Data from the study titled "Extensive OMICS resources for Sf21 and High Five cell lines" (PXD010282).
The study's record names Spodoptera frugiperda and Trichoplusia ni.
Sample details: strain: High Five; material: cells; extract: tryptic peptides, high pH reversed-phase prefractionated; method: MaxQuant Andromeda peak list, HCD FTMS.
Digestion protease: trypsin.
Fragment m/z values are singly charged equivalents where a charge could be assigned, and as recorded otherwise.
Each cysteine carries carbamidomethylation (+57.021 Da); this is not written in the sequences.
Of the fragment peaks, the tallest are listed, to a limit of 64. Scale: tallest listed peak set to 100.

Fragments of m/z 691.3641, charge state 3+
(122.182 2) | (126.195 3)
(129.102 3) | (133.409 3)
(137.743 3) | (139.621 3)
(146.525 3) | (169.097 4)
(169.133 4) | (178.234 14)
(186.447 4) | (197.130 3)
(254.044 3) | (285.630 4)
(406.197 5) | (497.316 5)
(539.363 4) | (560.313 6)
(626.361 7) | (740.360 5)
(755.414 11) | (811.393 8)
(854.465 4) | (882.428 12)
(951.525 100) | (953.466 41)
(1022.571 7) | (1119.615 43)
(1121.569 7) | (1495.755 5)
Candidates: {"KPQADAEAAAPAPVEEPKPR": "99%"}
Molecular formula: C90H146N26O30
Precursor error: +0.3 ppm
Intensity explained: 84%
Bond coverage: 10 of 19
Protein match: Protein CDV3 homolog (LOC113504094, A0A7E5WMP0)
Protein positions: 113-132
Organism: Trichoplusia ni
Precursor neutral mass: 2071.070 Da
Peptide ends: one end was not made by the enzyme
Order not shown by the fragments: K1-E7, P17-R20
Fragment assignments: 951.525 [y8]; 1119.615 [y10]; 953.466 [b10]; 882.428 [b9]; 755.414 [y6]; 811.393 [b8]; 1022.571 [y9]; 1121.569 [b12]; 626.361 [y5]; 560.313 [y10 2+]; 497.316 [y4]; 406.197 [b8 2+]; 740.360 [b7]; 854.465 [y7]; 169.133 [PV-CO internal]; 169.097 [b3-NH3 2+]; 197.130 [PV internal]